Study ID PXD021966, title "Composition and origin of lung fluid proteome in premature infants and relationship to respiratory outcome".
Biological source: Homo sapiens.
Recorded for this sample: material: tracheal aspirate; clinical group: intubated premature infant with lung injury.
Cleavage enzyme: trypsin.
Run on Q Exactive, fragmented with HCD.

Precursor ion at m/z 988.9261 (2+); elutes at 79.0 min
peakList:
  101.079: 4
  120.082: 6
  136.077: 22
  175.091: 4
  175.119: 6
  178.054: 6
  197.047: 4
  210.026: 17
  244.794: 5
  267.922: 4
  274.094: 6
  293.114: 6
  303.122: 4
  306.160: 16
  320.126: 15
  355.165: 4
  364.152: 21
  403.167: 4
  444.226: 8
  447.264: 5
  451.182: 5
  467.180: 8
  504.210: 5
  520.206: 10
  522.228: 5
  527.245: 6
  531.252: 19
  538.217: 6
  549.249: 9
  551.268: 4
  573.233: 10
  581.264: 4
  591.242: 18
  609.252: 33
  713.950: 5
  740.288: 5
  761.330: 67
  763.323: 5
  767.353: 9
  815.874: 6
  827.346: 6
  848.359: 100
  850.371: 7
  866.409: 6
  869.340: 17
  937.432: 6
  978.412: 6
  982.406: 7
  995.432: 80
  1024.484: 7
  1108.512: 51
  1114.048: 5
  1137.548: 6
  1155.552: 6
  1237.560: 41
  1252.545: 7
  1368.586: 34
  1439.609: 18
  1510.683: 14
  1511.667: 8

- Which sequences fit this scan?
  SSYEAAMELFSPDQDMR - very high

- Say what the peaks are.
  immonium F = 120.082, immonium Y = 136.077, y1 = 175.119, int(YE) = 293.114, y2 = 306.160, b3-H2O = 320.126, int(YEA) = 364.152, int(EAAM) = 403.167, int(SYEA) = 451.182, b4 = 467.180, b5-H2O = 520.206, b5 = 538.217, y4 = 549.249, b6-H2O = 591.242, b6 = 609.252, b7 = 740.288, y6 = 761.330, y7 = 848.359, b8 = 869.340, y8-NH3 = 978.412, b9 = 982.406, y8 = 995.432, y9 = 1108.512, y10 = 1237.560, y11 = 1368.586, y12 = 1439.609, y13 = 1510.683

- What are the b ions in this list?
  b4, b5, b6, b7, b8 and b9.

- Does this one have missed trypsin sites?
  No missed sites.